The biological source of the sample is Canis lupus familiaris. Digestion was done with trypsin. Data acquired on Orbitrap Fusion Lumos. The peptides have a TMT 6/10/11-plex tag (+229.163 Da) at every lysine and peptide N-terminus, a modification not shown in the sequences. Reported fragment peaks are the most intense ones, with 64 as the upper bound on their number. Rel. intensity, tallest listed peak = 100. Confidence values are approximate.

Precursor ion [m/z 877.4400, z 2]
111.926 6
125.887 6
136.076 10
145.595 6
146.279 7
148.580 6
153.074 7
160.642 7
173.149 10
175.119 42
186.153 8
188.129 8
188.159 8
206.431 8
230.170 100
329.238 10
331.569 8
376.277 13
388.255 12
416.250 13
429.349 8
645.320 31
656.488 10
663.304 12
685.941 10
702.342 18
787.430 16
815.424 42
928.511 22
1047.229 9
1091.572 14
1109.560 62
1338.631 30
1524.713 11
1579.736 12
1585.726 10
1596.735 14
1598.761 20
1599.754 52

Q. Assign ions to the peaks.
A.
- 230.170: tag ion
- 1109.560: y10
- 815.424: b6
- 175.119: y1
- 645.320: b4
- 1338.631: y13
- 928.511: b7
- 702.342: b5
- 787.430: a6
- 1091.572: b8
- 416.250: b1
- 663.304: y6
- 388.255: a1
- 136.076: imm Y

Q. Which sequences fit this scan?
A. WGGDGLLYSASQDR (confidence 99%)

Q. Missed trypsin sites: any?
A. No missed sites.

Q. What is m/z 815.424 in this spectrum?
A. m/z 815.424 represents b6, namely the first 6 residues (WGGDGL), charge 1+.

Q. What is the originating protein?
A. DNA repair protein RAD51 homolog 4 (RFFL, A0A8C0NRE4), residues 289 to 302 (other genes whose proteins hold it: 1).

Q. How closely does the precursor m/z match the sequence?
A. Compared with the calculated m/z (877.4390), the error amounts to +1.2 ppm.